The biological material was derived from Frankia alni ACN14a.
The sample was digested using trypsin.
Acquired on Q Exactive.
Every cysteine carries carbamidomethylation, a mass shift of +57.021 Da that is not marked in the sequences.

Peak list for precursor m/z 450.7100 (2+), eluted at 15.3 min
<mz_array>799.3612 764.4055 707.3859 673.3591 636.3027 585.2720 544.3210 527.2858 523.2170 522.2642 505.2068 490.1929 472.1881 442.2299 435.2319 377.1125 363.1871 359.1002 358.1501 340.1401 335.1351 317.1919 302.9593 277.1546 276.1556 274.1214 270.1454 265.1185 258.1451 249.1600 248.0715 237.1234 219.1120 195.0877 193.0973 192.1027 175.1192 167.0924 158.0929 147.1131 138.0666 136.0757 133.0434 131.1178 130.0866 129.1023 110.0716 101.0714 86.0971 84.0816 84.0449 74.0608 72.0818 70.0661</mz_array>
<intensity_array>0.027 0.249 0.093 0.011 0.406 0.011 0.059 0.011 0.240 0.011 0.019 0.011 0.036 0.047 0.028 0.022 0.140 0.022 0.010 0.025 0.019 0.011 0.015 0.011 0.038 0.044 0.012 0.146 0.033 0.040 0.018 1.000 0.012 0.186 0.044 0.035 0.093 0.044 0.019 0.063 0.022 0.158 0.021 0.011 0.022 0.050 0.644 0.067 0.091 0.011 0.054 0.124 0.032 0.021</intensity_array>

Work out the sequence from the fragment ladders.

Precursor m/z 450.7100, charge 2+, neutral mass 899.405 Da.

In the y series, reading runs from the C-terminus and begins at water plus a proton (19.018):
y1 147.1131: +128.0953 = K
y2 276.1556: +129.0425 = E
y3 363.1871: +87.0315 = S
y4 523.2170: +160.0299 = C(+57.02)
y5 636.3027: +113.0857 = L/I
y6 799.3612: +163.0585 = Y
The last y ion falls 101.05 short of MH+, which corresponds to T

We match the spectrum to TYICSEK, calculated mass 899.406 Da. The ladders do not distinguish L from I.

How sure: near certain
Identified fragments: [(74.0608, "a1"), (84.0449, "imm. E-H2O"), (84.0816, "imm. K-NH3"), (86.0971, "imm. L/I"), (129.1023, "y1-H2O"), (130.0866, "y1-NH3"), (133.0434, "imm. C(cam)"), (136.0757, "imm. Y"), (147.1131, "y1"), (237.1234, "a2"), (248.0715, "internal CS"), (249.1600, "internal YI-CO"), (258.1451, "y2-H2O"), (265.1185, "b2"), (274.1214, "internal IC"), (276.1556, "y2"), (277.1546, "internal YI"), (359.1002, "internal CSE-H2O"), (363.1871, "y3"), (377.1125, "internal CSE"), (505.2068, "y4-H2O"), (523.2170, "y4"), (636.3027, "y5"), (799.3612, "y6")]
Likely also present: HGYNLAAR (2+), giving y1 175.1192, b2 195.0877, y3 317.1919, b3 358.1501, y5 544.3210, y6 707.3859, y7 764.4055